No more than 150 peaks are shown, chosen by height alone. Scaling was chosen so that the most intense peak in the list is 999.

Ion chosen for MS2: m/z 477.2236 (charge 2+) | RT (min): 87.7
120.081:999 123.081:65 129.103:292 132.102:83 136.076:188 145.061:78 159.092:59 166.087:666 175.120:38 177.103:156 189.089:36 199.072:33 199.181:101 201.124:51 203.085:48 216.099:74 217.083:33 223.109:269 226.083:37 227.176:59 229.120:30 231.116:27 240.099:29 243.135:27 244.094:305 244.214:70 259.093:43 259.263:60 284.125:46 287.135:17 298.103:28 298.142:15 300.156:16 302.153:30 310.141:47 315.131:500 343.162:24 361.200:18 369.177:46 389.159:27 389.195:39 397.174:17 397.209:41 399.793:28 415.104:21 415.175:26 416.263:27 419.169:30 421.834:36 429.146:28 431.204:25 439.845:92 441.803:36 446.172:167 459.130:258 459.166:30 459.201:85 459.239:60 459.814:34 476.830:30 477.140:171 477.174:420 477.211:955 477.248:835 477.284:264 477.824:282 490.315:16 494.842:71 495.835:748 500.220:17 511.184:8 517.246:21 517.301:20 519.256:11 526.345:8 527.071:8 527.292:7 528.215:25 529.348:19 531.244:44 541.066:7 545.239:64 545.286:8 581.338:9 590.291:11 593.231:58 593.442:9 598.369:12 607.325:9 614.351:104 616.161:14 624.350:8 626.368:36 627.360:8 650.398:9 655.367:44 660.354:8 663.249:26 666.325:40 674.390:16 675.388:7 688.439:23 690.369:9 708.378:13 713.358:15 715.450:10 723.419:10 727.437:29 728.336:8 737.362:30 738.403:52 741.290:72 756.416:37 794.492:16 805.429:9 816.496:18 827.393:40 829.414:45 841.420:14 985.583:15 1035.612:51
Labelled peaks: 166.087 y1, 223.109 y2, 310.141 y3, 244.094 b2, 315.131 b3, 446.172 b4, 545.239 b5, 226.083 b2-H2O, 298.103 b3-NH3, 429.146 b4-NH3, 528.215 b5-NH3, 216.099 a2, 287.135 a3, 517.246 a5, 145.061 int. SG, 203.085 int. AM, 231.116 int. MV, 302.153 int. AMV, 120.081 F immonium
Best hit: NEAMVVSGF
Confidence in the match: very strong
Alternatives: none
Calculated mass: 952.4324 Da
Intensity explained: 32%
Backbone bonds with an ion: 7 of 8
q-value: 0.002
Protein's organism: Homo sapiens
Measured neutral mass: 952.433 Da
Residues whose order the peaks leave open: N1-E2

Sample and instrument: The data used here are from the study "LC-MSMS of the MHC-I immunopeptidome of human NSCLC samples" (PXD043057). The specimen is from Homo sapiens. Sample details: material: lung tumor tissue; clinical group: non-small cell lung carcinoma; extract: MHC class I immunoprecipitation (W6/32), eluted peptides. The peptides went into the measurement without being digested by a protease. Tandem mass spectra were obtained on orbitrap.